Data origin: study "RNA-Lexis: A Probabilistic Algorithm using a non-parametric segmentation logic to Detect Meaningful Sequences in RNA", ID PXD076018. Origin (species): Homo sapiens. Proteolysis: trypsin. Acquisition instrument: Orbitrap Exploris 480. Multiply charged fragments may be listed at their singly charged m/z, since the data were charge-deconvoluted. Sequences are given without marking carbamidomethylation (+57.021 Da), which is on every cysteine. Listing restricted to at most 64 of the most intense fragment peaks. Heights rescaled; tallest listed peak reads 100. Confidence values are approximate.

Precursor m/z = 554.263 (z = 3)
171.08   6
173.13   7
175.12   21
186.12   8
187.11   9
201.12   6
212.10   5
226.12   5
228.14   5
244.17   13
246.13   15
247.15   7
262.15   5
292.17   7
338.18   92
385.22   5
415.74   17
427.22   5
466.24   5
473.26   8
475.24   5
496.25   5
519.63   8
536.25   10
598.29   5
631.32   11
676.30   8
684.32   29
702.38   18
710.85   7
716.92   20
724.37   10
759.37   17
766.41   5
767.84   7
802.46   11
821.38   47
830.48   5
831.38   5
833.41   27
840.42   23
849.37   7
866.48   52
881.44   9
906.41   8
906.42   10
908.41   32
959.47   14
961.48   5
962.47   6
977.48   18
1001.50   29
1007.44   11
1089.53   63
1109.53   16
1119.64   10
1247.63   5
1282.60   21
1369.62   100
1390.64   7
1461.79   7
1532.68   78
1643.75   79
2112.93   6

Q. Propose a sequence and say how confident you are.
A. KYSSSSLSHMGAYSR
Match confidence: near certain

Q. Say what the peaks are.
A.
* 175.12 = y1
* 262.15 = y2
* 292.17 = b2
* 338.18 = LSH internal
* 466.24 = b4
* 496.25 = y4
* 536.25 = y5-NH3
* 598.29 = y11²⁺
* 684.32 = y6
* 821.38 = y7
* 840.42 = b8
* 908.41 = y8
* 959.47 = b9-H2O
* 977.48 = b9
* 1282.60 = y12
* 1369.62 = y13
* 1532.68 = y14

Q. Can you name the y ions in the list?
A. y1, y2, y4, y6, y7, y8, y11, y12, y13 and y14.